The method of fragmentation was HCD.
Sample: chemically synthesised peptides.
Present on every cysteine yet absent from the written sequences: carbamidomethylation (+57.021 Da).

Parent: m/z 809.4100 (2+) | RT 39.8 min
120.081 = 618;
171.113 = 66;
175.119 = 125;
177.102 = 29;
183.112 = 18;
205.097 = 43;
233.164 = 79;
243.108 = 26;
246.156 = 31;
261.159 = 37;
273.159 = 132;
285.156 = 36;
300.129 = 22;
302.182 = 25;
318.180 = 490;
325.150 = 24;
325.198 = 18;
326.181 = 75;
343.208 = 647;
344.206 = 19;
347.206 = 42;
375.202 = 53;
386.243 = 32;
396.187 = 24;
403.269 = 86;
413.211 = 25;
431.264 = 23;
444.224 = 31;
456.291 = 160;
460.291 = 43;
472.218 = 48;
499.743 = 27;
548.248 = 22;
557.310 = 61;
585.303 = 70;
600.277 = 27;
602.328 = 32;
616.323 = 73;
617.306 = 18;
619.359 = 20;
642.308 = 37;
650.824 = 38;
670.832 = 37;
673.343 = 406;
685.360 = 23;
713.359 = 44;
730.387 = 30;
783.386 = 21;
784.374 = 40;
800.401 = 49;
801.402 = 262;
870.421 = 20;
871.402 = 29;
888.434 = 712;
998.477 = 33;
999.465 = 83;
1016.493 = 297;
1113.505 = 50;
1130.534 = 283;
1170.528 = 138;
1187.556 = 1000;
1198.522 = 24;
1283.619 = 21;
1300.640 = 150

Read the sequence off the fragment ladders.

Since the precursor at m/z 809.4100 has charge 2+, its neutral mass is 1616.805 Da.

The y-ion series, read from the C-terminus, with a start of 19.018 (water plus a proton):
y1 175.119: +156.101 = R
y2 246.156: +71.037 = A
y3 343.208: +97.052 = P
y4 456.291: +113.083 = L/I
y5 616.323: +160.032 = C(+57.02)
y6 673.343: +57.020 = G
y7 801.402: +128.059 = Q
y8 888.434: +87.032 = S
y9 1016.493: +128.059 = Q
y10 1130.534: +114.041 = N
y11 1187.556: +57.022 = G
y12 1300.640: +113.084 = L/I
MH+ minus the last y ion: 317.17 = a gap, left open

b series, N-terminal end first, starting from the mass of a proton (1.007):
b2 171.113: +170.106 = a gap, perhaps A + V, or G + L/I
b3 318.180: +147.067 = F
b4 431.264: +113.084 = L/I
b6 602.328: +171.064 = a gap, perhaps G + N
b7 730.387: +128.059 = Q

These steps get as far as [gap 170.106]FLGNQSQGCLPAR, leaving the gaps open. L = Leu or Ile.

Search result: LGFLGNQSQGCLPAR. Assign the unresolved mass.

LG weighs 170.106, for the gap of 170.106.
Peptide mass: 1616.809 Da (calculated).

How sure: 99%
Annotation:
y(11)+: 1187.556
y(8)+: 888.434
y(3)+: 343.208
immonium F: 120.081
b(3)+: 318.180
y(6)+: 673.343
y(9)+: 1016.493
y(10)+: 1130.534
y(7)+: 801.402
y(4)+: 456.291
y(12)+: 1300.640
y(11)-NH3+: 1170.528
y(1)+: 175.119
a(4)+: 403.269
y(9)-NH3+: 999.465
int. FL-CO: 233.164
y(3)-NH3+: 326.181
y(5)+: 616.323
b(6)-NH3+: 585.303
b(2)+: 171.113
int. GFLG: 375.202
y(10)-NH3+: 1113.505
parent-H2O++: 800.401
b(7)-NH3+: 713.359
int. GF: 205.097
y(7)-NH3+: 784.374
y(12)++: 650.824
int. FL: 261.159
y(12)-NH3++: 642.308
int. LGN: 285.156
y(9)-H2O+: 998.477
b(6)+: 602.328
y(2)+: 246.156
b(7)+: 730.387
int. GF-CO: 177.102
y(8)-NH3+: 871.402
y(9)-H2O++: 499.743
int. NQ: 243.108
int. LGNQ: 413.211
b(4)+: 431.264
int. GNQ: 300.129
y(12)-NH3+: 1283.619
y(8)-H2O+: 870.421
y(3)-H2O+: 325.198